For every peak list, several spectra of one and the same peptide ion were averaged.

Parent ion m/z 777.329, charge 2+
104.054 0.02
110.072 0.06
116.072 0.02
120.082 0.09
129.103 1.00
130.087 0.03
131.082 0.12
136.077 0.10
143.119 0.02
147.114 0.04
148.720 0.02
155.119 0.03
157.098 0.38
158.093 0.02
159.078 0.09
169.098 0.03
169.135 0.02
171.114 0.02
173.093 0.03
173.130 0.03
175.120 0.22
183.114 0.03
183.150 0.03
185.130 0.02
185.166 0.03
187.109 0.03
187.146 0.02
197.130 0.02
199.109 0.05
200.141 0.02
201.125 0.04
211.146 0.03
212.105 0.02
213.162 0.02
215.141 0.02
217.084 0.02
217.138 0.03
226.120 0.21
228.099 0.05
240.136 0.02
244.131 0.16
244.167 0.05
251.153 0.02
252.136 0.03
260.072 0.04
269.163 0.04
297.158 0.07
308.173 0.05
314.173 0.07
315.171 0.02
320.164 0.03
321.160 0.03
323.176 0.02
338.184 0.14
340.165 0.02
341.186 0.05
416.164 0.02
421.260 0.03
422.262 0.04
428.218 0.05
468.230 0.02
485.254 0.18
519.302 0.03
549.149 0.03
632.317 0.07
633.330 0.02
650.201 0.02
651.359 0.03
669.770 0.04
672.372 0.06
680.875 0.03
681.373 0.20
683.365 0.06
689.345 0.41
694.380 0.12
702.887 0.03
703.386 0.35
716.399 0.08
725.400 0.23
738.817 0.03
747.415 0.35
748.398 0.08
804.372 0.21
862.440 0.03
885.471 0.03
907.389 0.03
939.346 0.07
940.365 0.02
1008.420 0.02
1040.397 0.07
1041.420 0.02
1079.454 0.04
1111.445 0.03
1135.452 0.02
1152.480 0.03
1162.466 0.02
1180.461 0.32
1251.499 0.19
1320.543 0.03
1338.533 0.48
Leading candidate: GVSAC[Carbamidomethyl]ATCDGFFYR
Estimated confidence: 0.99
Mods: carbamidomethylation on C5; Share of listed intensity explained: 45%; Species: Escherichia coli; Residues whose order the peaks leave open: G1-V2, C5-A6
Ion assignments: 120.08 = imm F, 129.10 = a2, 131.08 = internal SA-CO, 136.08 = imm Y, 157.10 = b2, 158.09 = y1-NH3, 159.08 = internal SA, 169.10 = internal VS-H2O, 173.09 = internal AT, 175.12 = y1, 187.11 = internal VS, 226.12 = b3-H2O, 244.13 = b3, 297.16 = b4-H2O, 315.17 = b4, 321.16 = y2-NH3, 338.18 = y2, 468.23 = y3-NH3, 485.25 = y3, 632.32 = y4, 633.33 = y4 isotope, 689.35 = y5, 804.37 = y6, 907.39 = y7, 1008.42 = y8

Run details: The sample under study is from Escherichia coli. Tandem mass spectra were obtained by HCD.